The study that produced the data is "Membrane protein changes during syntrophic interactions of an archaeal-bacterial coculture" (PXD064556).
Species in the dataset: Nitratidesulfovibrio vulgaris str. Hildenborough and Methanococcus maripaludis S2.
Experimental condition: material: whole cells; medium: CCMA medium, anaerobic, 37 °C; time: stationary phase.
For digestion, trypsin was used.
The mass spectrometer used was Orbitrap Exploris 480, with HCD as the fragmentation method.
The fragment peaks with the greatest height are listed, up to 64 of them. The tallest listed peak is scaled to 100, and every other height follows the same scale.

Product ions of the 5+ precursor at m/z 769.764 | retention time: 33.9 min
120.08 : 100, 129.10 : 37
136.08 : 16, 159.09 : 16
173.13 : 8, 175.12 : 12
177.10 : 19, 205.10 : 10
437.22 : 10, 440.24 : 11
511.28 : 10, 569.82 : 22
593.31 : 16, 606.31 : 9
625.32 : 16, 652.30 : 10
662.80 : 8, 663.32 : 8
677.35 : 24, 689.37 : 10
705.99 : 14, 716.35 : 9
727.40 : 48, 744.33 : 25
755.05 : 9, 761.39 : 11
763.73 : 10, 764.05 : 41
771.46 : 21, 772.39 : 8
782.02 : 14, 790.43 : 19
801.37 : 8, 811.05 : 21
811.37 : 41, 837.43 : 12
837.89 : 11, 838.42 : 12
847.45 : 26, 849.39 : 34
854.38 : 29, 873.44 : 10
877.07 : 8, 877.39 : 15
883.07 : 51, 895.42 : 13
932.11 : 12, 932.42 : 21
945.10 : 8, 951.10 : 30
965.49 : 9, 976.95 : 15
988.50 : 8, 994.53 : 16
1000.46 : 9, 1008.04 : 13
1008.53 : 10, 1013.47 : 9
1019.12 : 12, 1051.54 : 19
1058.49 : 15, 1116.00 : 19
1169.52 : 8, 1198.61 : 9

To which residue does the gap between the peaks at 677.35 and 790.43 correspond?
Spacing 113.08 -> leucine or isoleucine (L/I), residue mass 113.08.

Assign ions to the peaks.
mz,ion
120.08,immonium F
136.08,immonium Y
159.09,immonium W
175.12,y1
177.10,internal GF-CO
205.10,internal GF
437.22,y7++
440.24,y3
511.28,y4
606.31,b5
625.32,y5
652.30,y13++
677.35,b6
705.99,y19+++
716.35,y14++
744.33,y20+++
772.39,y6
782.02,y21+++
790.43,b7
811.05,y22+++
811.37,y22+++ isotope
847.45,b8
849.39,y23+++
873.44,y7
883.07,y24+++
895.42,y17++
951.10,y26+++
976.95,y18++
994.53,b9
1019.12,y28+++
1051.54,b10
1058.49,y19++
1116.00,y20++
1198.61,b11

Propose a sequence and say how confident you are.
{"AKGYWALGFGFTDSLDYYDKDKGGSGGDTFNAHQR": "very strong, 99%"}

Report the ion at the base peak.
m/z: 120.08 | Ion: immonium F | Description: the immonium ion of phenylalanine

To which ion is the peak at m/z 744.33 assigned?
m/z: 744.33 | Ion: y20+++ | Description: the last 20 residues (DYYDKDKGGSGGDTFNAHQR), charge 3+

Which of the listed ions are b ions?
b5, b6, b7, b8, b9, b10 and b11.

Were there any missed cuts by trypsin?
Number missed: 3, directly after K2, K20 and K22.